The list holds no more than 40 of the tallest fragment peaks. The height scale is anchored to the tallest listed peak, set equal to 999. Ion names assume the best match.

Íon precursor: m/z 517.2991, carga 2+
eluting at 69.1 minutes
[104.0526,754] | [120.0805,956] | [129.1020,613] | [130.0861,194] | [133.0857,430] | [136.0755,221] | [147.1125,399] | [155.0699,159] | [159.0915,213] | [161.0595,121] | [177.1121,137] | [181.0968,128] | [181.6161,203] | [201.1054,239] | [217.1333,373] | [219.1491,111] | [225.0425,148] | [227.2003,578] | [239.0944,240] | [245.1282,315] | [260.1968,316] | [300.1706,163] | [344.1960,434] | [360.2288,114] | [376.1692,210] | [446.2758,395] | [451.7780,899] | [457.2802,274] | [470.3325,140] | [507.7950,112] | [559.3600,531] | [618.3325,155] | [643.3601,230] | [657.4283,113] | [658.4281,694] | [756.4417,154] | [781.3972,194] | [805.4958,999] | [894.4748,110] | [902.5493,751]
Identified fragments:
104.0526: imm(M)
120.0805: imm(F)
129.1020: y1-H2O
130.0861: y1-NH3
147.1125: y1
159.0915: imm(W)
201.1054: a2
217.1333: int(PF-CO)
245.1282: int(PF)
260.1968: y2
300.1706: int(LW)
344.1960: int(PFV)
360.2288: int(FVL)
376.1692: b3
446.2758: y3
451.7780: y7(2+)
457.2802: int(PFVL)
559.3600: y4
643.3601: int(PFVLW)
658.4281: y5
756.4417: int(PFVLWL)
805.4958: y6
902.5493: y7
Assignment: MPFVLWLK (prob. 0.99)
PTMs: none
Molecular formula: C53H80N10O9S
Theoretical neutral mass: 1032.5830 Da
Species: Drosophila melanogaster
Neutral mass: 1032.584 Da
Termini: one end was not made by the enzyme
Stretches of unproven order: none

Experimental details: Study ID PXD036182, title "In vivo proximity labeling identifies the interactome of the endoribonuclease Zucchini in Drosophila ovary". The sample was obtained from Drosophila melanogaster. Recorded for this sample: material: ovary; extract: streptavidin-enriched biotinylated peptides. Protein cleavage by trypsin. Spectra were recorded on Orbitrap Eclipse using HCD fragmentation.